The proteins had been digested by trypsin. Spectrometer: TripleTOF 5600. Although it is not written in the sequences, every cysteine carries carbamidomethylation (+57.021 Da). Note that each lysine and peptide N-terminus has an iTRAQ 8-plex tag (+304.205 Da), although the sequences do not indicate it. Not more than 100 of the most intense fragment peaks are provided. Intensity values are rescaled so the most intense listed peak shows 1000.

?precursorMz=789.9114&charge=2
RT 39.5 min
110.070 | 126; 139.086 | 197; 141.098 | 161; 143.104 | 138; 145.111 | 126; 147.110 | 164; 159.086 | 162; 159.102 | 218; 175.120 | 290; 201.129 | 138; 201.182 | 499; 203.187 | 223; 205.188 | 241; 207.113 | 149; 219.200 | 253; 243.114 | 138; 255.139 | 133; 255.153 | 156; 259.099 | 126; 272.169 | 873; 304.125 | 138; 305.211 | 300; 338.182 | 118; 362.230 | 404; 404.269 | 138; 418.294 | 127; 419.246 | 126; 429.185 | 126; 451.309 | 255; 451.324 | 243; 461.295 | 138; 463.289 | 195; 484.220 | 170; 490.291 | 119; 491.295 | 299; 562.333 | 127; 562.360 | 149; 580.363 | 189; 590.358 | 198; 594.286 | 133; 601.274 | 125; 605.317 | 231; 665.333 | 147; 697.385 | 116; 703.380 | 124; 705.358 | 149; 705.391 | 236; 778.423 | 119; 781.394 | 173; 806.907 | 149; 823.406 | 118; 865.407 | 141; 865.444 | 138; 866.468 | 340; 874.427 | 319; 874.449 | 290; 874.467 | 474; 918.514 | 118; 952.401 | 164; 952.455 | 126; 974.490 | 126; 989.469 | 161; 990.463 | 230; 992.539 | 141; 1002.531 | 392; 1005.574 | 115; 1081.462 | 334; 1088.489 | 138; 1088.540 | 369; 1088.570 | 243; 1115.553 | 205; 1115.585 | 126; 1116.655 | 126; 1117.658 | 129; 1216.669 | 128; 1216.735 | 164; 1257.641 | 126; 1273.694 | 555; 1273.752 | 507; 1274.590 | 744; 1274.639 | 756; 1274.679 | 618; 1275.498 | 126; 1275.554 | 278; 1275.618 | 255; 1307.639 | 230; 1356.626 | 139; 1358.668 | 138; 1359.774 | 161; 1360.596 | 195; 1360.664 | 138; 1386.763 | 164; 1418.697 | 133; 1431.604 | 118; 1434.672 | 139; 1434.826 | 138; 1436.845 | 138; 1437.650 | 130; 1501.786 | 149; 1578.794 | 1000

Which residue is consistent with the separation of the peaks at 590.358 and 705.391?
The residue mass of aspartate (D) is 115.027, which matches the gap of 115.033.

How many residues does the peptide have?
The peptide is 10 residues long.

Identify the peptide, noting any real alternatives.
* WVDWTVSEPR [98%]

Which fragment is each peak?
272.169  y2
1088.540  y9
305.211  tag ion
491.295  b1
175.120  y1
874.449  y7
705.391  b3
1307.639  b8
590.358  b2
463.289  a1
781.394  p-NH3(2+)
989.469  y8
562.360  a2
974.490  b5-H2O

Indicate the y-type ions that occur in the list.
y1, y2, y7, y8 and y9.